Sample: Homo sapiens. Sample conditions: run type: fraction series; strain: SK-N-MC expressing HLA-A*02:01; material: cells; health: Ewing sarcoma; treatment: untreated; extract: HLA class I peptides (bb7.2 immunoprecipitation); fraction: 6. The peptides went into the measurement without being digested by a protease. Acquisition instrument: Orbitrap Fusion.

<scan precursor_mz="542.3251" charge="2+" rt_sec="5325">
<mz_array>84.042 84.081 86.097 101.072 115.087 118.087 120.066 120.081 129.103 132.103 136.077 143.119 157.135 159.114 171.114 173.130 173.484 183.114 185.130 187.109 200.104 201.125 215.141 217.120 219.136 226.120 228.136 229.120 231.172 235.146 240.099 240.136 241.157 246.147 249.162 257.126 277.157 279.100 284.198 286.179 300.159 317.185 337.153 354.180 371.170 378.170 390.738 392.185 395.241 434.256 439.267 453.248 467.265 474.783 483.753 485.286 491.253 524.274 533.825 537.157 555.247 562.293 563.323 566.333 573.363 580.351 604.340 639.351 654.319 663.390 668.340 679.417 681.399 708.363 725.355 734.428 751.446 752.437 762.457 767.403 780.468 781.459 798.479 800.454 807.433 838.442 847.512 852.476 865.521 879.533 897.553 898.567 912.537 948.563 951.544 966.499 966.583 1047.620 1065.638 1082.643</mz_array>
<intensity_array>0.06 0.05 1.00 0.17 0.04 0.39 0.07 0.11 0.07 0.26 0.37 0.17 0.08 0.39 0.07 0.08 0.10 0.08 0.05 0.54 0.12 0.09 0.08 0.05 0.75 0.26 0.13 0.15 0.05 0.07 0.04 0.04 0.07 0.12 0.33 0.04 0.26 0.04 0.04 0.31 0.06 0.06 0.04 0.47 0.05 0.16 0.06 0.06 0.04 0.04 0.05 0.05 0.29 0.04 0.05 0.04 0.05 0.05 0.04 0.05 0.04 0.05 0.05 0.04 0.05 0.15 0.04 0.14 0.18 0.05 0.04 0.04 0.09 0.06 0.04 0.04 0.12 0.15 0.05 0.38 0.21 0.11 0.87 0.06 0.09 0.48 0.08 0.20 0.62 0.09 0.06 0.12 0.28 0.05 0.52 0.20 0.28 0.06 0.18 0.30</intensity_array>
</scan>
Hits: {"SVVPQQLLTV": 0.99}
Modified residues: none | Chemical formula: C49H86N12O15 | Calculated mass: 1082.6336 Da | Precursor error: +1.9 ppm | Share of listed intensity explained: 46% | Backbone bonds with an ion: 7 of 9 | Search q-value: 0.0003 | Taxon: Homo sapiens | Measured neutral mass: 1082.636 Da | Order taken from the database: S1-V2, P4-Q5
Peak labels: y1 +V 118.087, y2 +T 219.136, y5 +QLL 573.363, y7 +PQ 798.479, y8 +V 897.553, b2 +SV 187.109, b3 +V 286.179, b6 +PQQ 639.351, b7 +L 752.437, b8 +L 865.521, y2-H2O 201.125, y7-H2O 780.468, y7-NH3 781.459, y8-H2O 879.533, b7-H2O 734.428, b8-H2O 847.512, b9-H2O 948.563, a2 159.114, internal PQQ 354.180, internal VPQQ 453.248, internal PQQL 467.265, internal PQQLL 580.351, internal PQQLLT 681.399, L/I immonium 86.097, Q immonium 101.072